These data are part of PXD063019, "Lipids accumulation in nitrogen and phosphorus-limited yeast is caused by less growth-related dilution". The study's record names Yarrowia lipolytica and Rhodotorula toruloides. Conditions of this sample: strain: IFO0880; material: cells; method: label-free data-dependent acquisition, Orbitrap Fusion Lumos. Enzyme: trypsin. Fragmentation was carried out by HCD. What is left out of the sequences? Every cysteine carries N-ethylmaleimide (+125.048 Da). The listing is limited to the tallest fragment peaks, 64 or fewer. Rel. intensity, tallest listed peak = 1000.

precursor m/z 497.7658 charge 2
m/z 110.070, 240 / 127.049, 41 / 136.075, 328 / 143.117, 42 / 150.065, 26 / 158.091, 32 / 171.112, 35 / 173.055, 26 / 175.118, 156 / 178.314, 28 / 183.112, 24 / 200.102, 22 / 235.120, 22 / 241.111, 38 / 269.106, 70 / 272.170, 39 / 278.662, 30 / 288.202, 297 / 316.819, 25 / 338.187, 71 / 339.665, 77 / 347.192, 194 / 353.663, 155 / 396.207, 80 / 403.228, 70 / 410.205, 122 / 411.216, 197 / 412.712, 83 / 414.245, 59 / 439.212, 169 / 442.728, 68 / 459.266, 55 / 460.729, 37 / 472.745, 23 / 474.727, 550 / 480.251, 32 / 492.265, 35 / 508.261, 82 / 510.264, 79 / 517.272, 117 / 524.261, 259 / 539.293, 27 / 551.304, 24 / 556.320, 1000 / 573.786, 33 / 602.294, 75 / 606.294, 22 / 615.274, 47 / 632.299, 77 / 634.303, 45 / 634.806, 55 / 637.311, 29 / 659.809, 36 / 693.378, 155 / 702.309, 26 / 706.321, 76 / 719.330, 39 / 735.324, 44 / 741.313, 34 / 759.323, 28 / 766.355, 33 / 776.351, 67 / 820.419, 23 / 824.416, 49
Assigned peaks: 175.118 [y1]; 459.266 [y5]; 556.320 [y6]; 278.662 [y6 2+]; 693.378 [y7]; 347.192 [y7 2+]; 824.416 [y8]; 412.712 [y8 2+]; 171.112 [b2]; 439.212 [b4]; 820.419 [b9]; 158.091 [y1-NH3]; 539.293 [y6-NH3]; 632.299 [b7-H2O]; 143.117 [a2]; 411.216 [a4]; 110.070 [immonium H]
Best hit: GLMHPGGAVR
Match probability: 99%
PTMs: none
Chemical formula: C42H71N15O11S
Mass error: -0.8 ppm
Measured neutral mass: 993.517 Da
Order taken from the database: G1-L2, G6-V9